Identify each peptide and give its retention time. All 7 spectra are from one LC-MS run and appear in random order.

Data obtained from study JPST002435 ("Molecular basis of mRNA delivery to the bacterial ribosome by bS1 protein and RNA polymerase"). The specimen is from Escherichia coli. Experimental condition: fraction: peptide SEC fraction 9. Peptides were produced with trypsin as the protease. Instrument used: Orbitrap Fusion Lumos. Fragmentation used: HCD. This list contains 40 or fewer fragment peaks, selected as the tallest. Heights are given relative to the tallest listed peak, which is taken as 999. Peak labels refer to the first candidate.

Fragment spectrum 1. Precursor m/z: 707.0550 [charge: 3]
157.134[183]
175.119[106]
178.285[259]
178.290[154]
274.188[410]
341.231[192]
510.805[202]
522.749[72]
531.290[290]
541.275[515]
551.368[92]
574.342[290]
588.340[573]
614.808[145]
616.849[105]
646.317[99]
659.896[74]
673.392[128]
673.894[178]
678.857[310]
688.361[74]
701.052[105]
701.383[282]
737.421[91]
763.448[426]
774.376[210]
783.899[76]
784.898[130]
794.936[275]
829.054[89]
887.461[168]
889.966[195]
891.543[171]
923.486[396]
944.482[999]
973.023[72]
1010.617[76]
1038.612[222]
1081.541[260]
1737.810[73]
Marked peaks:
157.134: a2
175.119: y1
274.188: y2
341.231: b3
510.805: b9-18^2+
531.290: y4
541.275: y9^2+
551.368: b5
588.340: b10^2+
614.808: y10^2+
616.849: b11^2+
646.317: y5
673.392: b12^2+
673.894: b12^2+ iso1
678.857: y11^2+
701.052: precursor-18^3+
701.383: precursor-17^3+
737.421: b13^2+
763.448: b7
774.376: y6
784.898: y13^2+
794.936: b14^2+
887.461: y7
889.966: y15^2+
891.543: b8
923.486: b16^2+
944.482: y8
973.023: b17^2+
1010.617: a9
1038.612: b9
1081.541: y9
Ranking: {"ALRPLPDKFHGLQDQEVR": "99%"}
tR = 38.2 min

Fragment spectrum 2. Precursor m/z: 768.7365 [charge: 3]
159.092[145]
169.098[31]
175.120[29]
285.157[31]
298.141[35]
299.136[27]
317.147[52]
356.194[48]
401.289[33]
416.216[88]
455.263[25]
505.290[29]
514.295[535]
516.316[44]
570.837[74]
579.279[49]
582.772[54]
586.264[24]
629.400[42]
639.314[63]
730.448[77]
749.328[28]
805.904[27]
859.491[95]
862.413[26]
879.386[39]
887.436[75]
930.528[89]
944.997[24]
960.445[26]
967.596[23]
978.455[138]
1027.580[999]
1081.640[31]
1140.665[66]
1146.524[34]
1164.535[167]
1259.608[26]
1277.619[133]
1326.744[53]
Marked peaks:
159.092: imm W
169.098: int PA
175.120: y1
298.141: int PAE
299.136: b3-18
317.147: b3
401.289: y3
416.216: b4
505.290: y9-18^2+
514.295: y9^2+
516.316: y4
570.837: y10^2+
579.279: b5
629.400: y5
730.448: y6
859.491: y7
879.386: b8
930.528: y8
944.997: y16^2+
960.445: b9-18
978.455: b9
1027.580: y9
1140.665: y10
1146.524: b10-18
1164.535: b10
1259.608: b11-18
1277.619: b11
1326.744: y11
Ranking: {"STQVYGQDVWLPAETLDLIR": "99%"}
tR = 99.5 min

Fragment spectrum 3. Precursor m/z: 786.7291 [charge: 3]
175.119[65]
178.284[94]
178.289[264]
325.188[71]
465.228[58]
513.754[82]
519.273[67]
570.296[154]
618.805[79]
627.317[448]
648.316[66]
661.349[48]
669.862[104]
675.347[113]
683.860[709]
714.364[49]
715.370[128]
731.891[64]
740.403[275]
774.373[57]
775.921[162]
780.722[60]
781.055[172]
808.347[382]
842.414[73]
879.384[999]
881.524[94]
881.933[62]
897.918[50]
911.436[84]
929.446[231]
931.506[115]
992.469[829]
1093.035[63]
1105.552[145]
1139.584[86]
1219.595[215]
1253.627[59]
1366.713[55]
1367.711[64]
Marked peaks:
175.119: y1
325.188: int PLN
465.228: b8^2+
513.754: b9^2+
519.273: y4
570.296: b10^2+
618.805: b11-17^2+
627.317: b11^2+
648.316: y5
675.347: b12-17^2+
683.860: b12^2+
715.370: y12^2+
731.891: b13-17^2+
740.403: b13^2+
775.921: b14^2+
780.722: precursor-18^3+
781.055: precursor-17^3+
808.347: y6
842.414: b7
879.384: y7
911.436: b8-18
929.446: b8
992.469: y8
1093.035: y19-17^2+
1105.552: y9
1139.584: b10
1219.595: y10
1253.627: b11
1366.713: b12
1367.711: b12 iso1
Ranking: {"RKEQGNESPLNIIAC[Carbamidomethyl]ENMVR": "99%"}
tR = 53.9 min

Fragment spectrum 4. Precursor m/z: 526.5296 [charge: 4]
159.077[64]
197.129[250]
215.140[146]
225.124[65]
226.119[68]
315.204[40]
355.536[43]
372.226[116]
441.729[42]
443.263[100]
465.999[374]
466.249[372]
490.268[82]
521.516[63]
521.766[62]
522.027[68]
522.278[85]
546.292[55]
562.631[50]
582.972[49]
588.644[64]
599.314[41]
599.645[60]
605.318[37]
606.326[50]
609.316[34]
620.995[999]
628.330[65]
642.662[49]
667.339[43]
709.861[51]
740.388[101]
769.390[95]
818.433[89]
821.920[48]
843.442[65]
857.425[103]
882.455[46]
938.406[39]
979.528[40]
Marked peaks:
215.140: a2
225.124: b2-18
226.119: int PQ
315.204: y3
372.226: y4
443.263: y5
465.999: y16^4+
466.249: y16^4+ iso1
490.268: y9^2+
522.027: precursor-18^4+
522.278: precursor-17^4+
588.644: y15^3+
606.326: y6
620.995: y16^3+
740.388: b12-18^2+
769.390: y7
818.433: y14^2+
821.920: b13-18^2+
979.528: y9
Ranking: {"ELPQYIKDHPIYYAGPAK": "99%"}
tR = 51.3 min

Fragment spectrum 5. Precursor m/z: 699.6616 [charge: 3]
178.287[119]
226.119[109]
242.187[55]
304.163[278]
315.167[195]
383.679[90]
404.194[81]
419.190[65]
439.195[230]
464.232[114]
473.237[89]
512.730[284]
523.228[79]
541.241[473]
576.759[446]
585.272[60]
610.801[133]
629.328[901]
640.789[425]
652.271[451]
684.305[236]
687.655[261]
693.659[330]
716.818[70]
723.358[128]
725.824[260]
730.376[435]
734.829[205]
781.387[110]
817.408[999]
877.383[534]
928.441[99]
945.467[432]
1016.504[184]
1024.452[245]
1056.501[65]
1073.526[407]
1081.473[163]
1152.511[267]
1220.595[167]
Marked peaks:
226.119: int PQ
304.163: y2
315.167: y5^2+
404.194: int QFGA
419.190: y3
439.195: b8^2+
464.232: y8-18^2+
473.237: y8^2+
512.730: b9^2+
523.228: b5
541.241: b10^2+
576.759: b11^2+
610.801: y11^2+
629.328: y5
640.789: b12^2+
652.271: b6
684.305: b13^2+
693.659: precursor-18^3+
723.358: y13^2+
725.824: b14-18^2+
730.376: y6
734.829: b14^2+
817.408: y7
877.383: b8
928.441: y8-17
945.467: y8
1016.504: y9
1024.452: b9
1056.501: y10-17
1073.526: y10
1081.473: b10
1152.511: b11
1220.595: y11
Ranking: {"AAHQDEPQFGAQSTPLDER": "99%"}
tR = 39.7 min

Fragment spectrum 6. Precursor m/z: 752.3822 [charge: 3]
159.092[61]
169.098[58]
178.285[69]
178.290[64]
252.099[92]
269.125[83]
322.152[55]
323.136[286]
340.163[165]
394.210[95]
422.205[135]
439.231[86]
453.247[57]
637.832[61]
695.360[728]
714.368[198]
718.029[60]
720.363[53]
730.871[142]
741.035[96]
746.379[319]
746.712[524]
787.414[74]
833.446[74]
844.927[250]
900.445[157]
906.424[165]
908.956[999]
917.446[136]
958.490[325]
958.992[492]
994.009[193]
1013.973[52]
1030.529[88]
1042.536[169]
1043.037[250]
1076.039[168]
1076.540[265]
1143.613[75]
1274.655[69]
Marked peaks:
159.092: imm W
169.098: int PA
252.099: b3-17
269.125: b3
322.152: b4-18
323.136: b4-17
340.163: b4
422.205: b5-17
439.231: b5
637.832: y11^2+
695.360: y18^3+
714.368: y19^3+
730.871: y12^2+
746.379: y6
746.712: precursor-17^3+
787.414: y13^2+
844.927: y14^2+
900.445: y15-17^2+
908.956: y15^2+
917.446: y8
958.490: y16^2+
958.992: y16^2+ iso1
994.009: y17^2+
1030.529: y9
1042.536: y18^2+
1043.037: y18^2+ iso1
1143.613: y10
1274.655: y11
Ranking: {"NGPAVQDLWMLLNGDKAEQR": "99%"}
tR = 87.8 min

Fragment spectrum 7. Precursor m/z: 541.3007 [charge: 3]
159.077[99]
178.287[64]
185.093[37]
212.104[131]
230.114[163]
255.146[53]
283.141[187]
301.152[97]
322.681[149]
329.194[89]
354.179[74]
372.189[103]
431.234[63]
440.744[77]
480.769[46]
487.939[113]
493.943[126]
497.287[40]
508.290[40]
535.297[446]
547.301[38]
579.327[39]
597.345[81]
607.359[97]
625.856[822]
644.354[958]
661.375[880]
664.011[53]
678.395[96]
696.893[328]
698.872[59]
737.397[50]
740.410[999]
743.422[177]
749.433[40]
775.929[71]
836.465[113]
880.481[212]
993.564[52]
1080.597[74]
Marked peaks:
159.077: int AS
212.104: b3-18
230.114: b3
283.141: b4-18
301.152: b4
322.681: y6^2+
329.194: y3
354.179: b5-18
372.189: b5
431.234: b10-18^2+
440.744: y8^2+
480.769: b11-18^2+
493.943: y15^3+
497.287: y9^2+
535.297: precursor-18^3+
547.301: y5
597.345: y11^2+
625.856: y12^2+
644.354: y6
661.375: y13^2+
696.893: y14^2+
740.410: y15^2+
743.422: y7
775.929: y16^2+
880.481: y8
993.564: y9
1080.597: y10
Ranking: {"AASAAGLSIHVPFAPGR": "99%"}
tR = 62.3 min